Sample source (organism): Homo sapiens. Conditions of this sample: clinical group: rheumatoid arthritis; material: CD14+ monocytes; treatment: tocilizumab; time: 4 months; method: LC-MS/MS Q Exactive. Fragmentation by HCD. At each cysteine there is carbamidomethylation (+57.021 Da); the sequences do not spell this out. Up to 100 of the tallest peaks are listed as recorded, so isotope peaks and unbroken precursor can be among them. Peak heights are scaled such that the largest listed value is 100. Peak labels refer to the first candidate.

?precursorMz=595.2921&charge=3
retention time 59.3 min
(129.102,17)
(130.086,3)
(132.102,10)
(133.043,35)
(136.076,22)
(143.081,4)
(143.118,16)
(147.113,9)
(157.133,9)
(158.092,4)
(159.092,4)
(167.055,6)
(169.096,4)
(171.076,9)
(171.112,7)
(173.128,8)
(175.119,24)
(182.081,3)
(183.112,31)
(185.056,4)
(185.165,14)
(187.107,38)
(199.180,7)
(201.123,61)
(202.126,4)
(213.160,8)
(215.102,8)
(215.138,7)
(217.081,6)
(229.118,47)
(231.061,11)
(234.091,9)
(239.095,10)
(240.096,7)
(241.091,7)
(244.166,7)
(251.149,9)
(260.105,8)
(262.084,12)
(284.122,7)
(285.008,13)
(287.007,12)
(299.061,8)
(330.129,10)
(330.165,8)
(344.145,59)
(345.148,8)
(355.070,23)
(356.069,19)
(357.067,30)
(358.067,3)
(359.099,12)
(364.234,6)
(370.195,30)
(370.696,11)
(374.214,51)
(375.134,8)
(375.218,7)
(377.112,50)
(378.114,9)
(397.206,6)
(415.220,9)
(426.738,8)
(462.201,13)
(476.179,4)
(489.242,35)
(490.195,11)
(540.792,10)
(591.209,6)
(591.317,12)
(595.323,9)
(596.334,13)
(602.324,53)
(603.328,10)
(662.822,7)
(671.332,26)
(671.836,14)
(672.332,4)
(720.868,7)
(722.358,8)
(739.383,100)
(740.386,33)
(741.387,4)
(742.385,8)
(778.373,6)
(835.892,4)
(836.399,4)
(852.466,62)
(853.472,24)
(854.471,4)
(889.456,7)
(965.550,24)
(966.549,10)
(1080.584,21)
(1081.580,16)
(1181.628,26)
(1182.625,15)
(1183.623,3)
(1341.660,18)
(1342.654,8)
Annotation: 175.119 (y1 +R), 374.214 (y3 +AQ), 489.242 (y4 +D), 602.324 (y5 +L), 739.383 (y6 +H), 370.195 (y6++), 852.466 (y7 +I), 426.738 (y7++), 965.550 (y8 +I), 1080.584 (y9 +D), 540.792 (y9++), 1181.628 (y10 +T), 591.317 (y10++), 1341.660 (y11 +C), 671.332 (y11++), 720.868 (y12++ +V), 778.373 (y13++ +D), 835.892 (y14++ +D), 229.118 (b2 +LD), 344.145 (b3 +D), 158.092 (y1-NH3), 722.358 (y6-NH3), 662.822 (y11-NH3++), 201.123 (a2), 187.107 (internal-DV-CO), 215.102 (internal-DV), 217.081 (internal-TD), 231.061 (internal-DD), 234.091 (internal-CT-CO), 251.149 (internal-IH), 260.105 (internal-VC), 262.084 (internal-CT), 330.129 (internal-DDV), 330.165 (internal-TDI), 359.099 (internal-CTD-H2O), 364.234 (internal-IIH), 375.134 (internal-DVC), 377.112 (internal-CTD), 476.179 (internal-DVCT), 490.195 (internal-CTDI), 133.043 (imm(C(cam))), 202.126 (a2 13C), 345.148 (b3 13C), 370.696 (y6++ 13C), 375.218 (y3 13C), 378.114 (internal-CTD 13C), 603.328 (y5 13C), 671.836 (y11++ 13C), 672.332 (y11++ 13C2), 740.386 (y6 13C), 741.387 (y6 13C2), 836.399 (y14++ 13C), 853.472 (y7 13C), 854.471 (y7 13C2), 966.549 (y8 13C), 1081.580 (y9 13C), 1182.625 (y10 13C), 1183.623 (y10 13C2), 1342.654 (y11 13C)
Top hit: LDDVCTDIIHLDAQR
Estimated confidence: secure, 99%
Mods: only the fixed ones; Formula: C74H122N22O27S; Calculated mass: 1782.8570 Da; Explained intensity: 73%; From protein: ATP-binding cassette sub-family F member 1 (ABCF1, Q8NE71); Location: 511-525; Measured neutral mass: 1782.854 Da